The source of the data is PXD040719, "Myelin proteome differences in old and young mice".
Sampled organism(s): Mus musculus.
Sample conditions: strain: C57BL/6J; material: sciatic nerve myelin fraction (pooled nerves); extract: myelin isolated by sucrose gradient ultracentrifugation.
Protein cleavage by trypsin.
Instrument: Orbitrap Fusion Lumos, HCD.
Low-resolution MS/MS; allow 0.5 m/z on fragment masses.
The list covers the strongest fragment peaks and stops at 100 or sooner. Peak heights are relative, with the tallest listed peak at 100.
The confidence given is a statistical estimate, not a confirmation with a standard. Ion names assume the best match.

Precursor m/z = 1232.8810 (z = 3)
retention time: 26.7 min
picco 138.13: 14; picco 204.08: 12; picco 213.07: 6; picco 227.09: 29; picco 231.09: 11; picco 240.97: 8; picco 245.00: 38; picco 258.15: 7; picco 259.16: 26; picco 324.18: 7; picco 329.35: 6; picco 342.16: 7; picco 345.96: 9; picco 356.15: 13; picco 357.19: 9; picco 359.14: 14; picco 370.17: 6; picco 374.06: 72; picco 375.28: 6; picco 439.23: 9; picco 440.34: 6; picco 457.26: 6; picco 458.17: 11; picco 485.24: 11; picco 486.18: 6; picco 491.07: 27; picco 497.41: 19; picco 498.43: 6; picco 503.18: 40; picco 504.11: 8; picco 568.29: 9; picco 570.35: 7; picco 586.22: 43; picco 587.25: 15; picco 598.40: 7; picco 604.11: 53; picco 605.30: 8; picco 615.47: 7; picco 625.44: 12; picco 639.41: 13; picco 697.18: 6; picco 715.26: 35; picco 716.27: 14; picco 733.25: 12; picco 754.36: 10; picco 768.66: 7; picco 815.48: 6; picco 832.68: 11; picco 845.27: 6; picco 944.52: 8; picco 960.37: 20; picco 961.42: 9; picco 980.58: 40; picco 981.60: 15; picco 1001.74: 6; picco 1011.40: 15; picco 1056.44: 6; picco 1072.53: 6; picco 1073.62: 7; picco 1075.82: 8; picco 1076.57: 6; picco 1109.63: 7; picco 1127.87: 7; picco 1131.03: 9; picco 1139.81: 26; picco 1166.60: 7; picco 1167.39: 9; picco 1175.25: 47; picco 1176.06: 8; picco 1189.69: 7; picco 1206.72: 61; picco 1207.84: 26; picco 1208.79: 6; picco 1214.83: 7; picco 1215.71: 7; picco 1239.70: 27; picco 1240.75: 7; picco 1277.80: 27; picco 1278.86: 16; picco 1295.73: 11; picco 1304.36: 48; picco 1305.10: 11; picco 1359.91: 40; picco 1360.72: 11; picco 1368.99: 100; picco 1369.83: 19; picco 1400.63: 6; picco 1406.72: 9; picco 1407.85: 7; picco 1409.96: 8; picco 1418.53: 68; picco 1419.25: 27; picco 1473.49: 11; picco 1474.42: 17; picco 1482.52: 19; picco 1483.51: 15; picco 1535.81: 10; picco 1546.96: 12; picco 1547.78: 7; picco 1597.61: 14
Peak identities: -
Best match: no peptide assigned
Measured neutral mass: 3695.621 Da